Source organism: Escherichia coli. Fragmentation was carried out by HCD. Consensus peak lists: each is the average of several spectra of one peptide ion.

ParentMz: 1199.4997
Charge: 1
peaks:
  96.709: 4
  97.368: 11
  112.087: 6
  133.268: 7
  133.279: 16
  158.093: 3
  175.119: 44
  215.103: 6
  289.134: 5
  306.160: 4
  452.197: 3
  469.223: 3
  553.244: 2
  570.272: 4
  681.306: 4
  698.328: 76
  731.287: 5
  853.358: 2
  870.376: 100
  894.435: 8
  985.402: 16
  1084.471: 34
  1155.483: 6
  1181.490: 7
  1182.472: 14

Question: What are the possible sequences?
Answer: DVDGDQTYMR, very strong, 99%

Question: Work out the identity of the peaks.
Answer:
870.376: y7
698.328: y5
175.119: y1
1084.471: y9
985.402: y8
1182.472: parent-NH3
1181.490: parent-H2O
112.087: Imm-R-NH3
215.103: b2
731.287: b7
681.306: y5-NH3
306.160: y2
570.272: y4
469.223: y3
853.358: y7-NH3

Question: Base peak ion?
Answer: That peak, m/z 870.376, is y7: the last 7 residues (GDQTYMR), charge 1+.

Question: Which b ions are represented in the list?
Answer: b2 and b7.

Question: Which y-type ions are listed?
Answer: y1, y2, y3, y4, y5, y7, y8 and y9.